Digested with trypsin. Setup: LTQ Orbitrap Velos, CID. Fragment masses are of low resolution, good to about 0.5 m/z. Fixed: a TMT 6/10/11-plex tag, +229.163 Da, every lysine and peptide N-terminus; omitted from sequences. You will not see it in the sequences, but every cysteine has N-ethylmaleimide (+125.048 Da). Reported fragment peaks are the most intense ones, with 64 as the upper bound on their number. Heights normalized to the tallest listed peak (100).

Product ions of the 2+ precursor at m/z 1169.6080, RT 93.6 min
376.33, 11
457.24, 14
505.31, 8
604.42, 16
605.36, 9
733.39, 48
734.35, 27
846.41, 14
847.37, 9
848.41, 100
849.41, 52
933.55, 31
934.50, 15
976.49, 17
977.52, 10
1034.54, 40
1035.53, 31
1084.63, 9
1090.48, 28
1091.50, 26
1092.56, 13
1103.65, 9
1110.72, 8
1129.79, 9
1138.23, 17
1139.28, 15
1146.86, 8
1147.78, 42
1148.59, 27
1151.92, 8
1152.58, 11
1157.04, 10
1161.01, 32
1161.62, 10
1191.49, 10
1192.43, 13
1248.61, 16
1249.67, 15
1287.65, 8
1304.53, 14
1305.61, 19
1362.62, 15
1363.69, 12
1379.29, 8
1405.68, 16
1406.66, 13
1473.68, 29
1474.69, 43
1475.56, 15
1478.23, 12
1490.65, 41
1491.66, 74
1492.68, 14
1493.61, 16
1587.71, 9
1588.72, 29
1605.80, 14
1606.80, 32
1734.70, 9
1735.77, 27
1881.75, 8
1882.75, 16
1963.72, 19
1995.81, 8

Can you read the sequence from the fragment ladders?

Neutral mass 2337.201 Da (precursor m/z 1169.6080, 2+).

y-ion ladder, read starting at the C-terminus, from H2O plus a proton (19.018):
y1 376.33: +357.31 = K(+229.16)
y2 505.31: +128.98 = E
y4 846.41: +341.10 = maybe C(+125.05) + L/I; order not shown
y5 933.55: +87.14 = S
y6 1034.54: +100.99 = T
y7 1147.78: +113.24 = L/I
y8 1248.61: +100.83 = T
y9 1362.62: +114.01 = N
y10 1490.65: +128.03 = Q
y12 1734.70: +244.05 = maybe D + E, or F + P, or L/I + M, or M(+15.99) + P; order not shown
Delta (MH+ - last y): 603.51 = a gap, not read here

The b ions, taken from the N-terminus, build up from a proton (1.007):
b2 457.24: +456.23 = maybe A + R, or L/I + N, or Q + V, after taking off the terminal +229.16; order not shown
b3 604.42: +147.18 = F
b5 848.41: +243.99 = maybe D + E, or F + P, or L/I + M, or M(+15.99) + P; order not shown
b6 976.49: +128.08 = Q
b7 1090.48: +113.99 = N
b8 1191.49: +101.01 = T
b9 1304.53: +113.04 = L/I
b10 1405.68: +101.15 = T

Combined: (456.23 Da)F(243.99 Da)QNTLTS(341.10 Da)EK. These steps give only the mass of each gap. Any L could be I.

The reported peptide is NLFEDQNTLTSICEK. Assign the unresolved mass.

The gap of 456.23 is [TMT6plex]-NL, calculated 456.290.
The gap of 243.99 is ED, calculated 244.070.
The gap of 341.10 is IC[Nethylmaleimide], calculated 341.141.
Its calculated mass is 2337.193 Da, and the precursor gives 2337.201.

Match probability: 99%
Assignments:
| m/z | ion |
|---|---|
| 376.33 | y1 |
| 505.31 | y2 |
| 846.41 | y4 |
| 933.55 | y5 |
| 1034.54 | y6 |
| 1147.78 | y7 |
| 1248.61 | y8 |
| 1362.62 | y9 |
| 1490.65 | y10 |
| 1734.70 | y12 |
| 457.24 | b2 |
| 604.42 | b3 |
| 848.41 | b5 |
| 976.49 | b6 |
| 1090.48 | b7 |
| 1191.49 | b8 |
| 1304.53 | b9 |
| 1405.68 | b10 |
| 1473.68 | y10-NH3 |
| 1287.65 | b9-NH3 |
| 1474.69 | b11-H2O |
| 733.39 | y3 or b4 |
| 1587.71 | y11-H2O or b12-H2O |
| 1588.72 | y11-NH3 or b12-NH3 |
| 1605.80 | y11 or b12 |
| 1161.01 | parent-H2O 2+ |
| 847.37 | y4 isotope |
| 849.41 | b5 isotope |
| 934.50 | y5 isotope |
| 977.52 | b6 isotope |
| 1035.53 | y6 isotope |
| 1148.59 | y7 isotope |
| 1249.67 | y8 isotope |
| 1363.69 | y9 isotope |
| 1406.66 | b10 isotope |
| 1475.56 | b11-H2O isotope |